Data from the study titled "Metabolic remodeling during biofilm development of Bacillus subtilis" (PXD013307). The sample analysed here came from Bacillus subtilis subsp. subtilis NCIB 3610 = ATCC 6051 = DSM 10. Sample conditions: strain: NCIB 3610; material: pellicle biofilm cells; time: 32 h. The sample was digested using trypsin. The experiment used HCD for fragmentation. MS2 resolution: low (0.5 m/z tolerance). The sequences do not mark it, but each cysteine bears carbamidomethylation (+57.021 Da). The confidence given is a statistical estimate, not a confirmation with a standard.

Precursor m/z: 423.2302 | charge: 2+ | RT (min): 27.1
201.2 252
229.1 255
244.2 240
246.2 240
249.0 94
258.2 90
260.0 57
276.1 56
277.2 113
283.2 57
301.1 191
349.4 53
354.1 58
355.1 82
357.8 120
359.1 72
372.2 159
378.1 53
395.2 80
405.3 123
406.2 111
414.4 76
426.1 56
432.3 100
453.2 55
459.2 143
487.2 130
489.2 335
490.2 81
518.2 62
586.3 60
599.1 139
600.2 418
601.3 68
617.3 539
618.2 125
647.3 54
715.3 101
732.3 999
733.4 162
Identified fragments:
- 246.2: y(2) +VK
- 432.3: y(3) +W
- 489.2: y(4) +G
- 617.3: y(5) +Q
- 732.3: y(6) +D
- 229.1: b(2) +LD
- 600.2: b(5) +QGW
- 715.3: y(6)-NH3
- 201.2: a(2)
- 490.2: y(4) 13C
- 601.3: b(5) 13C
- 618.2: y(5) 13C
- 733.4: y(6) 13C
Best candidate: LDQGWVK 99%
Modifications: none; Monoisotopic mass: 844.4443 Da; Matched intensity: 59%; Backbone bonds with an ion: 5 of 6; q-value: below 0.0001; Protein match: Penicillin-binding protein 3 (pbpC, P42971); Protein positions: 212-218; Species: Bacillus subtilis